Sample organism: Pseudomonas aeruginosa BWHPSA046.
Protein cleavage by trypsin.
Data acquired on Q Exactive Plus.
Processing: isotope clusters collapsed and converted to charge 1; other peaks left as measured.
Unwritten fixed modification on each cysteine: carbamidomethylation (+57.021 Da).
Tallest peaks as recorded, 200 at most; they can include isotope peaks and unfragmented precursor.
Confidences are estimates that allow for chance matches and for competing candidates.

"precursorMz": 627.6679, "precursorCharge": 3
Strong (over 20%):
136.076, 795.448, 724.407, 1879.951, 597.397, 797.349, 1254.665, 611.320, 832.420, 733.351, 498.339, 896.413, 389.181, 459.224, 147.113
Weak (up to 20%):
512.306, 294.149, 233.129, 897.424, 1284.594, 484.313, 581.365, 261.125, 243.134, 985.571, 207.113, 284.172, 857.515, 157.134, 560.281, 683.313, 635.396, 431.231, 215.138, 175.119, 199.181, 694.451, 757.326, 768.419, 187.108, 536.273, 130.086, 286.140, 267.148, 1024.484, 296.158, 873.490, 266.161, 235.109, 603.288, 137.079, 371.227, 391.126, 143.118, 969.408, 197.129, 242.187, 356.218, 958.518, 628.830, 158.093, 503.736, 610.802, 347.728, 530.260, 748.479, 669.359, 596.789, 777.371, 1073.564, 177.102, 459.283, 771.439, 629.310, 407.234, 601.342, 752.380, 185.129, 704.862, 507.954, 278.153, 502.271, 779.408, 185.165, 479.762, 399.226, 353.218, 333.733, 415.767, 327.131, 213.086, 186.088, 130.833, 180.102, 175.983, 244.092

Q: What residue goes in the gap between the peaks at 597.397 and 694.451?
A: The distance between the peaks is 97.054, which fits the residue mass of proline (P), 97.053.

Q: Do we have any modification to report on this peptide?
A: Yes, it carries oxidation on M11 and oxidation on M14.

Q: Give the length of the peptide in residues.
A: Its length is 15 residues.

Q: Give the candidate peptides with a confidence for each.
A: IKELLPYQVNM(ox)EIM(ox)K
Confidence in the match: 99%
Competing matches: none found

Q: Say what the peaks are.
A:
m/z 147.113: y1
m/z 294.149: y2
m/z 407.234: y3
m/z 536.273: y4
m/z 683.313: y5
m/z 797.349: y6
m/z 896.413: y7
m/z 1024.484: y8
m/z 1284.594: y10
m/z 242.187: b2
m/z 371.227: b3
m/z 484.313: b4
m/z 597.397: b5
m/z 694.451: b6
m/z 347.728: b6^2
m/z 857.515: b7
m/z 985.571: b8
m/z 130.086: y1-17
m/z 733.351: y6-64
m/z 832.420: y7-64
m/z 503.736: y8-18^2
m/z 353.218: b3-18
m/z 356.218: internal-ELL
m/z 389.181: internal-PYQ
m/z 391.126: internal-NM(ox)E
m/z 136.076: Y immonium
m/z 137.079: Y immonium 13C
m/z 897.424: y7 13C